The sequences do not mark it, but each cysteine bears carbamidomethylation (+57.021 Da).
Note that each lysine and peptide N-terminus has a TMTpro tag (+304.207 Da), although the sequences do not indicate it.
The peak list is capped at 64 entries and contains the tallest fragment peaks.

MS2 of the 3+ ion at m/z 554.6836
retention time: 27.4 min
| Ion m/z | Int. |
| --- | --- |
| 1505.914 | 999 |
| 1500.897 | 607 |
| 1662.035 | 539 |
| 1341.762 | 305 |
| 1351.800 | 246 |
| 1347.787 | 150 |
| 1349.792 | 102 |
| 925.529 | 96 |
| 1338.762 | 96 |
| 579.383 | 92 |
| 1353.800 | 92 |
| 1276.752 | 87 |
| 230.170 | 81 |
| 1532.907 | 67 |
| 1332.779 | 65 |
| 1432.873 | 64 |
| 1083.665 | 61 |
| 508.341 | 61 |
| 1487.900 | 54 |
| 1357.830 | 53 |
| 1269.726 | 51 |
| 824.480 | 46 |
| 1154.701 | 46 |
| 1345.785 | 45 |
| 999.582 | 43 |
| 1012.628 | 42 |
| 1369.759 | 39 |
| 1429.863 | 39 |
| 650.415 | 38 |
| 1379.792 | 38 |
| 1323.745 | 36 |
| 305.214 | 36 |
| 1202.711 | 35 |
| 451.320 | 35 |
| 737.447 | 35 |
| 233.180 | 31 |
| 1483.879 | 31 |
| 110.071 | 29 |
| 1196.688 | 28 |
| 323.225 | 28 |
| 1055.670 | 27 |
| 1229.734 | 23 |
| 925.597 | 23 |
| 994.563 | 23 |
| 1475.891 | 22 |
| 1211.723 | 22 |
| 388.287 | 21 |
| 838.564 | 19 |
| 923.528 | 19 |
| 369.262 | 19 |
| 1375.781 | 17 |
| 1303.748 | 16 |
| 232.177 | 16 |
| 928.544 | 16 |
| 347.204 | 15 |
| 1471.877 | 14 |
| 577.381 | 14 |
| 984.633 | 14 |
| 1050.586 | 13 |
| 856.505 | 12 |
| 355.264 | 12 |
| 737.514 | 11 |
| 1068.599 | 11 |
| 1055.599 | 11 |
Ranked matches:
* KTSSAAGK | 90%
Modifications: only the fixed ones | Chemical formula: C54[13C]21H131N13[15N]6O21 | Monoisotopic mass: 1661.0294 Da | Taxon: Rattus norvegicus | Order taken from the database: none
Fragment annotation:
m/z 305.214: whole tag
m/z 369.262: b1^2
m/z 451.320: y1
m/z 508.341: y2
m/z 579.383: y3
m/z 650.415: y4
m/z 737.447: y5
m/z 737.514: b1
m/z 824.480: y6
m/z 838.564: b2
m/z 925.529: y7
m/z 925.597: b3
m/z 984.633: a4
m/z 1012.628: b4
m/z 1055.670: a5
m/z 1083.665: b5
m/z 1154.701: b6
m/z 1211.723: b7
m/z 1662.035: parent

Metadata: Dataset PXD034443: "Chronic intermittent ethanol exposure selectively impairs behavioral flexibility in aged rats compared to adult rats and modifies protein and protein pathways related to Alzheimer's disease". Organism of origin: Rattus norvegicus. Sample details: material: hippocampus; time: young adult (8 weeks old at start); tmt mix: ethanol gavage and water gavage rats; fraction: 16. Peptides were generated by digestion with trypsin. The mass spectrometer was Q Exactive HF.